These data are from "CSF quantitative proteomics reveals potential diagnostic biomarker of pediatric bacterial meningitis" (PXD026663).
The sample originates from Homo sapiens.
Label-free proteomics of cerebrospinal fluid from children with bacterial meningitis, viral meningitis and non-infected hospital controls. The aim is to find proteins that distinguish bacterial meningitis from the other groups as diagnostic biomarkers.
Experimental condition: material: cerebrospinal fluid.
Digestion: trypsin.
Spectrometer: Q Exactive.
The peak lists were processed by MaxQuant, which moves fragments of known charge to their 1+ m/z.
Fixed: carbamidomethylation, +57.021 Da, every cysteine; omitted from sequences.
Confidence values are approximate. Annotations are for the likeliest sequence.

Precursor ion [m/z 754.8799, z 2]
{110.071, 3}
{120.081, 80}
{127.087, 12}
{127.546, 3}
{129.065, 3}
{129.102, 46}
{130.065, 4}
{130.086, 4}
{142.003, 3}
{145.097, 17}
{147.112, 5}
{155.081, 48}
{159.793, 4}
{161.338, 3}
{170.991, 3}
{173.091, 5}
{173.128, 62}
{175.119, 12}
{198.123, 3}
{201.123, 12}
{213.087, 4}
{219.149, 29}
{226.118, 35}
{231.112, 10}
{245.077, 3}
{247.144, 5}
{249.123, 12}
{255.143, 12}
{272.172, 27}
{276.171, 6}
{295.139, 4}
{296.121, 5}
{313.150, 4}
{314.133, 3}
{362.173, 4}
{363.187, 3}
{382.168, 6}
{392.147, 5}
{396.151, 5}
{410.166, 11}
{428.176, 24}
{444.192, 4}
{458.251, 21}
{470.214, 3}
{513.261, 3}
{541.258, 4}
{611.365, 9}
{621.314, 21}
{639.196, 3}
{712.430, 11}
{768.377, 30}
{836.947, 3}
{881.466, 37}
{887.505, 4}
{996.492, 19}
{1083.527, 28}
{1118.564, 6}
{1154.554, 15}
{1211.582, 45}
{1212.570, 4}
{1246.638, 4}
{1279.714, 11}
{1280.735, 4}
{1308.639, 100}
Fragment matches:
175.119 → y1 +R
272.172 → y2 +P
458.251 → y3 +W
621.314 → y4 +Y
768.377 → y5 +F
881.466 → y6 +L
996.492 → y7 +D
1083.527 → y8 +S
1154.554 → y9 +A
1211.582 → y10 +G
1308.639 → y11 +P
201.123 → b2 +TV
513.261 → b6
255.143 → y2-17
173.128 → a2
127.087 → int PG-28
129.065 → int GA
155.081 → int PG
226.118 → int PGA
313.150 → int PGAS
428.176 → int PGASD
541.258 → int PGASDL
120.081 → imm(F)
Candidates, best first: {"TVPGASDLFYWPR": 0.99}
Mods: none | Calculated monoisotopic mass: 1507.7460 Da | Error: -0.5 ppm | Bond coverage: 11 of 12 | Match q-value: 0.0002 | Source protein: Prosaposin receptor GPR37 (GPR37, O15354) | Neutral mass: 1507.745 Da | Order not fixed by the main ion series: T1-V2